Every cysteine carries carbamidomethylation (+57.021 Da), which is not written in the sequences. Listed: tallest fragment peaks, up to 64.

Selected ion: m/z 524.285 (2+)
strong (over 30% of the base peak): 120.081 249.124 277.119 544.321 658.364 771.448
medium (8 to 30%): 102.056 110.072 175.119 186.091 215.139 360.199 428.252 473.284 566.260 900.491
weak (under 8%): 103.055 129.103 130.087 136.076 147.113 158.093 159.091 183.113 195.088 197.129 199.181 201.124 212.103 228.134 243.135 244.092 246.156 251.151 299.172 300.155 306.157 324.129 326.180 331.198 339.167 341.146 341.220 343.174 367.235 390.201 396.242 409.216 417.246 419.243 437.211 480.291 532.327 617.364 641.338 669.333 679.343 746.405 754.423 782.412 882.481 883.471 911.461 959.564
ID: FELNALNAR
Confidence in the match: very strong
Theoretical neutral mass: 1046.5509 Da; Matched intensity: 75%; Backbone bonds with an ion: 8 of 8; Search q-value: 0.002; From protein: Myosin-7 (MYH7, P12883); Residues: 1085-1093; Peptide ends: one end was not made by the enzyme
Identified fragments: immonium E at 102.056; immonium F at 120.081; y1-NH3 at 158.093; y1 at 175.119; int EL-CO at 215.139; int LN at 228.134; int EL at 243.135; y2 at 246.156; a2 at 249.124; b2 at 277.119; int LNA at 299.172; y3-NH3 at 343.174; y3 at 360.199; b3 at 390.201; y4 at 473.284; y5 at 544.321; y6-NH3 at 641.338; y6 at 658.364; y7-NH3 at 754.423; y7 at 771.448; y8-H2O at 882.481; y8-NH3 at 883.471; y8 at 900.491

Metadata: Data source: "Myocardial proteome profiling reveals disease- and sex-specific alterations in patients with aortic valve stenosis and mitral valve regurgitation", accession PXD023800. Sample: Homo sapiens. Conditions of this sample: run type: pooled QC; method: Q Exactive HF-X, label-free data-dependent acquisition, unfractionated. Digest: trypsin. Tandem mass spectra were obtained by HCD.